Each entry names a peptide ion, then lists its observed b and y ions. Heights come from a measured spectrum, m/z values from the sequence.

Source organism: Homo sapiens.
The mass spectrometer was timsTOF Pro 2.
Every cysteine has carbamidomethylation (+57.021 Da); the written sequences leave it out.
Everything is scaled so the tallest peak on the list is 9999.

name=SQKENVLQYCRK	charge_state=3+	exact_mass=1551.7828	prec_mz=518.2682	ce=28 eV
303.214(2700) y2
313.658(4563) y4²⁺
344.193(1022) b3
434.229(4270) y6²⁺
463.245(4890) y3
464.248(3066) b8²⁺
473.235(4379) b4
483.763(6386) y7²⁺
540.785(4526) y8²⁺
545.780(4306) b9²⁺
587.278(2517) b5
605.306(2883) y9²⁺
626.308(5400) y4
669.353(9999) y10²⁺
686.347(8940) b6
703.846(5180) b11²⁺
754.366(8066) y5
799.431(2737) b7
867.451(5800) y6
927.489(1058) b8
966.519(5180) y7
1080.562(3139) y8
1209.604(1825) y9
//

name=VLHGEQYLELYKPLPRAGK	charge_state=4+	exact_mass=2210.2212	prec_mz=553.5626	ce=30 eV
204.134(749) y2
216.140(592) y4²⁺
264.666(571) y5²⁺
275.171(372) y3
332.674(854) b6²⁺
350.219(2353) b3
369.735(849) y7²⁺
407.240(435) b4
414.206(896) b7²⁺
431.272(398) y4
433.782(1776) y8²⁺
470.748(545) b8²⁺
515.314(257) y9²⁺
528.325(2600) y5
535.269(650) b9²⁺
536.283(1426) b5
571.856(383) y10²⁺
591.811(514) b10²⁺
636.377(3547) y11²⁺
641.409(933) y6
664.341(1965) b6
692.919(2143) y12²⁺
738.462(9999) y7
774.451(823) y13²⁺
785.917(487) b13²⁺
827.405(1583) b7
838.480(126) y14²⁺
842.459(168) b14²⁺
866.557(996) y8
931.512(446) y16²⁺
940.489(446) b8
1029.620(660) y9
1069.531(173) b9
1142.704(257) y10
1182.615(283) b10
1271.747(283) y11
1345.679(325) b11
//

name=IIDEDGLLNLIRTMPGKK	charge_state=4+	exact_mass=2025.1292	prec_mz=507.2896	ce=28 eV
429.282(6166) y4
471.245(1954) b4
522.323(8871) y9²⁺
579.345(9999) y10²⁺
635.887(8647) y11²⁺
643.293(7817) b6
720.940(6542) y13²⁺
778.453(7592) y14²⁺
817.471(4812) y7
900.488(8119) y16²⁺
//

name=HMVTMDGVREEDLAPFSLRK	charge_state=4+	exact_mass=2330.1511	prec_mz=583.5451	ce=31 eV
269.107(1839) b2
368.175(1431) b3
374.229(5371) y6²⁺
469.223(706) b4
503.330(167) y4
514.244(1952) b9²⁺
600.263(1468) b5
643.287(2044) b11²⁺
650.398(2119) y5
700.800(9999) b12²⁺
715.290(1301) b6
747.451(8046) y6
757.342(4926) b13²⁺
792.861(3103) b14²⁺
818.488(1896) y7
841.387(1022) b15²⁺
931.572(1728) y8
931.975(1654) y16²⁺
958.438(1561) b17²⁺
982.499(1543) y17²⁺
1027.481(929) b9
1032.033(2379) y18²⁺
1285.566(967) b11
//